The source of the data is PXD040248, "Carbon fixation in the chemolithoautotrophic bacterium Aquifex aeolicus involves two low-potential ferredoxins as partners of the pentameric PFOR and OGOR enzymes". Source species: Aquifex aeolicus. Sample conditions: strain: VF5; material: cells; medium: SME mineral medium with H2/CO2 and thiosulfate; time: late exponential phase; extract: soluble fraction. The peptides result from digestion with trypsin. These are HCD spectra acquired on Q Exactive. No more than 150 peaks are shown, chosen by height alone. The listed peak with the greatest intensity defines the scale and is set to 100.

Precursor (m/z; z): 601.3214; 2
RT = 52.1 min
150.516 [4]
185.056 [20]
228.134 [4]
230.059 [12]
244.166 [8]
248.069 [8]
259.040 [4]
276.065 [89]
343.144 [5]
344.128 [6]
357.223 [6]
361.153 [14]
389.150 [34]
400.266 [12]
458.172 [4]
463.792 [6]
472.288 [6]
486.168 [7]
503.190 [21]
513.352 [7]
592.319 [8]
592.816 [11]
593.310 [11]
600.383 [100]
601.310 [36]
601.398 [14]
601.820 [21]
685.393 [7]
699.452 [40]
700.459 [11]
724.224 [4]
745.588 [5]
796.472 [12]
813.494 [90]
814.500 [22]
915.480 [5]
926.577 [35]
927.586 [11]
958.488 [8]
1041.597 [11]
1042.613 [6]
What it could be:
1. C(cam)DINVSIRPK, probability 99%
Mods: carbamidomethylation on C1 | Monoisotopic mass: 1200.6285 Da | Precursor mass error: -0.2 ppm | Bonds covered: 7 of 9 | Protein's organism: Aquifex aeolicus | Neutral mass: 1200.628 Da | Order taken from the database: V5-S6, P9-K10
Explained peaks:
* 813.494 = y7
* 276.065 = b2
* 699.452 = y6
* 926.577 = y8
* 389.150 = b3
* 814.500 = y7 iso1
* 503.190 = b4
* 361.153 = a3
* 796.472 = y7-NH3
* 400.266 = y3
* 1041.597 = y9
* 927.586 = y8 iso1
* 592.816 = precursor-NH3++
* 700.459 = y6 iso1
* 248.069 = a2
* 592.319 = precursor-H2O++
* 958.488 = b8
* 244.166 = y2
* 513.352 = y4
* 486.168 = b4-NH3
* 357.223 = SIR internal
* 463.792 = y8++
* 228.134 = IN internal